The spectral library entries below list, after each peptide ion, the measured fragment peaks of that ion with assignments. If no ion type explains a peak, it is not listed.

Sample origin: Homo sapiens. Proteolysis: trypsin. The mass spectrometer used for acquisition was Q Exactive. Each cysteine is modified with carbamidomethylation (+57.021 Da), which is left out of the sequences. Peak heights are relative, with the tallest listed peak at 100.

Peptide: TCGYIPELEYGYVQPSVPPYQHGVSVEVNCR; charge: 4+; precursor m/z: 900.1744
175.119:2 = y1,
227.102:2 = internal PE,
262.085:2 = b2,
319.106:2 = b3,
454.173:3 = a4,
469.229:3 = internal PELE,
482.169:5 = b4,
548.261:2 = y4,
567.257:3 = a5,
570.270:2 = y10-NH3++,
577.240:3 = b5-H2O,
595.251:7 = b5,
632.291:3 = internal PELEY,
642.308:2 = y17+++,
677.302:2 = y5,
689.315:3 = internal PELEYG,
863.400:4 = y7,
934.436:3 = b8,
1017.990:9 = y18-H2O++,
1018.486:16 = y18-NH3++,
1039.518:14 = y27+++,
1063.478:2 = b9,
1156.547:6 = y10,
1283.567:7 = b11,
1323.629:3 = y23-H2O++,
1446.630:5 = b12,
1544.722:6 = y13,
1624.771:5 = y14-NH3,
1641.777:100 = y14,
1740.848:4 = y15,
1906.915:3 = y17-H2O,
1924.928:55 = y17,
2034.984:6 = y18-H2O,
2052.982:2 = y18,
2372.125:2 = y21,
3003.417:2 = y26
Estimated confidence: firm

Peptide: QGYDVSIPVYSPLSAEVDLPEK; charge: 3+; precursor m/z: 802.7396
147.112:6 = y1,
157.097:6 = internal SP-CO,
169.133:13 = internal PV-CO,
183.149:13 = internal IP-CO,
185.092:7 = internal SP,
197.128:16 = internal PV,
201.123:5 = internal SI,
211.143:6 = internal IP,
298.174:8 = internal SIP,
360.190:10 = internal PVY,
373.207:42 = y3,
447.150:11 = b4-NH3,
447.222:8 = internal PVYS,
486.291:20 = y4,
498.255:9 = internal PLSAE,
546.219:5 = b5-NH3,
601.319:14 = y5,
700.391:14 = y6,
745.347:27 = b7-H2O,
763.359:32 = b7,
829.430:18 = y7,
860.409:12 = b8,
900.469:21 = y8,
959.474:13 = b9,
987.497:54 = y9,
1100.568:18 = y10,
1191.574:6 = b11-H2O,
1197.633:100 = y11,
1284.669:28 = y12,
1447.722:17 = y13
Estimated confidence: firm

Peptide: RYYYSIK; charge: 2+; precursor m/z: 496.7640
147.112:29 = y1,
260.196:6 = y2,
483.235:13 = b3,
487.760:2 = prec-H2O++,
618.305:10 = a4,
646.295:28 = b4,
705.333:18 = a5,
715.316:34 = b5-H2O,
733.329:80 = b5,
818.418:70 = a6,
846.410:33 = b6,
992.521:100 = prec
Estimated confidence: good